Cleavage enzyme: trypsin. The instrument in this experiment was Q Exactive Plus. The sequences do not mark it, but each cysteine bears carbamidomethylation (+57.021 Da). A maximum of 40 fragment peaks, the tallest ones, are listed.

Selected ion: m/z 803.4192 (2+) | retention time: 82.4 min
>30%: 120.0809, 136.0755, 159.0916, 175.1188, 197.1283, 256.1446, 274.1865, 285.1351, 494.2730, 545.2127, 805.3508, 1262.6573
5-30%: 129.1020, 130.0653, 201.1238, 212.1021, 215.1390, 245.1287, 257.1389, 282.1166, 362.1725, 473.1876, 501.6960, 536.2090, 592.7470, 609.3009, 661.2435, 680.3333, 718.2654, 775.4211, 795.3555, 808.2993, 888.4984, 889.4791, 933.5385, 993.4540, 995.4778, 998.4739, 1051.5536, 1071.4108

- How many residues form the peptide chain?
  13 residues in total.

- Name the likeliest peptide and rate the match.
  LTEPNYLCLLDVR (confidence 99%)

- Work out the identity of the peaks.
  y1 at 175.12, y2 at 274.19, y7 at 888.50, y8 at 1051.55, y10 at 1262.66, b2 at 215.14, b2-H2O at 197.13, imm. Y at 136.08

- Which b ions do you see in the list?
  b2.

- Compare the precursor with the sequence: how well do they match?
  By calculation the m/z is 803.4189, which means an error of +0.4 ppm.